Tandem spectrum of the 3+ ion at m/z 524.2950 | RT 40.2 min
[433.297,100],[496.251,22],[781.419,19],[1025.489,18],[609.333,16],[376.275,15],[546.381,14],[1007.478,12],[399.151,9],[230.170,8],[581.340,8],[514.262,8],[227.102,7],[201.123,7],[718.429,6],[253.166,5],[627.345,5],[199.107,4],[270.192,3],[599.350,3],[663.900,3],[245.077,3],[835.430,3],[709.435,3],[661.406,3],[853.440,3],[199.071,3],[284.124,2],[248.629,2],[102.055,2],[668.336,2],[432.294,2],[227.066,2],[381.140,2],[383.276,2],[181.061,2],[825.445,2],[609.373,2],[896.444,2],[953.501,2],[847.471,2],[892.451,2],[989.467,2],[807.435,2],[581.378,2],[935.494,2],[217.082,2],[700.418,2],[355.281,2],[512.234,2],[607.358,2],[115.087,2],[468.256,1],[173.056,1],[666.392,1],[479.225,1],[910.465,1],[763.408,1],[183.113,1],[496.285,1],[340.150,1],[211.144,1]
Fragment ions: y1+ +K(+229.16) (376.275), y2+ +G (433.297), y3+ +L (546.381), y4+ +D (661.406), y5+ +G (718.429), y6+ +E (847.471), y9++ +RLP (607.358), y10++ +L (663.900), b2+ +ED (245.077), b4+ +LR (514.262), b5+ +L (627.345), b7+ +PE (853.440), b8+ +G (910.465), b9+ +D (1025.489), y5-H2O+ (700.418), b2-H2O+ (227.066), b3-H2O+ (340.150), b4-H2O+ (496.251), b4-H2O++ (248.629), b5-H2O+ (609.333), b7-H2O+ (835.430), b8-H2O+ (892.451), b9-H2O+ (1007.478), a1+ (102.055), a2+ (217.082), a5+ (599.350), a7+ (825.445), int(GD) (173.056), int(PE-CO) (199.107), int(LP) (211.144), int(PE) (227.102), int(LR) (270.192), int(PEG) (284.124), int(LRL) (383.276), int(PEGD) (399.151), int(RLPE) (496.285), int(PEGDL) (512.234), whole tag (230.170)
Sequence: EDLRLPEGDLGK(+229.16)
Confidence: near certain, 99%
Modified residues: a TMT 6/10/11-plex tag on K12
Calculated mass: 1569.8565 Da
Bond coverage: 10 of 11
Measured neutral mass: 1569.863 Da
Order taken from the database: E1-D2

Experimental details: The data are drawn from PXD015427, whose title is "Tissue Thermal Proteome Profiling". This one is from Rattus norvegicus. The proteins were cleaved with trypsin. Setup: Q Exactive, HCD.